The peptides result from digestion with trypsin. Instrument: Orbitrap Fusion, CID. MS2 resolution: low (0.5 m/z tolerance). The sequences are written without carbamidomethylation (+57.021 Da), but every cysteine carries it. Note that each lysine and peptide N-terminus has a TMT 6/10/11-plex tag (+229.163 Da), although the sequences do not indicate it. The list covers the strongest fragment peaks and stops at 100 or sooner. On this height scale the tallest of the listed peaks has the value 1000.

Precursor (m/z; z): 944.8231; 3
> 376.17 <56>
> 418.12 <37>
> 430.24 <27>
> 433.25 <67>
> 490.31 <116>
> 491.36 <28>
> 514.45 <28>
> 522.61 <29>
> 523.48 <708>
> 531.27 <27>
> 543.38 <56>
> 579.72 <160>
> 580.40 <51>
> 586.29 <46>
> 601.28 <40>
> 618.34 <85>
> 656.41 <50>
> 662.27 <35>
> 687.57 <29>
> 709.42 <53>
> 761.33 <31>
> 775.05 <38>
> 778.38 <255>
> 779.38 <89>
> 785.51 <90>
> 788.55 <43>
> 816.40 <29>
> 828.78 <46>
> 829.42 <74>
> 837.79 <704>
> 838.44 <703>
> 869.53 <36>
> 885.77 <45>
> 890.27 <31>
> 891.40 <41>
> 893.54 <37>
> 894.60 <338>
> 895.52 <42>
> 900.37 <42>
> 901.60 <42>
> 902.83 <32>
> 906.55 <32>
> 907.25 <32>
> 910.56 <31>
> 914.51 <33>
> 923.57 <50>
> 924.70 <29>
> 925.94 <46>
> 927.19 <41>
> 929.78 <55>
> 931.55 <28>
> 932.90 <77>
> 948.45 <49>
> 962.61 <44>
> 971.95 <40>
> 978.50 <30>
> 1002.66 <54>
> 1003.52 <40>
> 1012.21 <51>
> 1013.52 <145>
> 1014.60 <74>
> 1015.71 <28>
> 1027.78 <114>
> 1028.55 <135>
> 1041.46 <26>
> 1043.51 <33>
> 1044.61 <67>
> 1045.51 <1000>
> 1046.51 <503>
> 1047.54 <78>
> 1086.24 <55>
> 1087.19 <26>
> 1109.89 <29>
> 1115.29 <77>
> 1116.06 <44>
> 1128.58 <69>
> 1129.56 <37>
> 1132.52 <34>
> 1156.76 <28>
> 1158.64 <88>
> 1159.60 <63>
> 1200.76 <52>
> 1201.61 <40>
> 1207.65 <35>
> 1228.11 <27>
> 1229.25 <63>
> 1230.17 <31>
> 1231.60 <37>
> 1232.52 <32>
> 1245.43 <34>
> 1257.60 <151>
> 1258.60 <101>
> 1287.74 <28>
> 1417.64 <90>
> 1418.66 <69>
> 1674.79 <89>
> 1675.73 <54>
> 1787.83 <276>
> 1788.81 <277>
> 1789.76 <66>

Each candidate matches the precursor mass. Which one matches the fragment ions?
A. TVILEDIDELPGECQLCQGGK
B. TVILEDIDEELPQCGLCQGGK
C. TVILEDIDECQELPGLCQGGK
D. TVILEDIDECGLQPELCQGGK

It is C, TVILEDIDECQELPGLCQGGK. Totals of matched b and y ions: 17 for A, 18 for B, 26 for C and 19 for D.

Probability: 0.99
Assignments:
m/z 376.17: y1
m/z 433.25: y2
m/z 490.31: y3
m/z 618.34: y4
m/z 778.38: y5
m/z 891.40: y6
m/z 948.45: y7
m/z 1045.51: y8
m/z 523.48: y8 2+
m/z 1158.64: y9
m/z 579.72: y9 2+
m/z 1287.74: y10
m/z 788.55: y12 2+
m/z 910.56: y14 2+
m/z 430.24: b2
m/z 543.38: b3
m/z 656.41: b4
m/z 785.51: b5
m/z 1013.52: b7
m/z 1128.58: b8
m/z 1257.60: b9
m/z 1417.64: b10
m/z 709.42: b10 2+
m/z 1674.79: b12
m/z 837.79: b12 2+
m/z 1787.83: b13
m/z 894.60: b13 2+
m/z 1027.78: b16 2+
m/z 601.28: y4-NH3
m/z 761.33: y5-NH3
m/z 491.36: y3 isotope
m/z 779.38: y5 isotope
m/z 1014.60: b7 isotope
m/z 1046.51: y8 isotope
m/z 1129.56: b8 isotope
m/z 1159.60: y9 isotope
m/z 1258.60: b9 isotope
m/z 1418.66: b10 isotope
m/z 1675.73: b12 isotope
m/z 1788.81: b13 isotope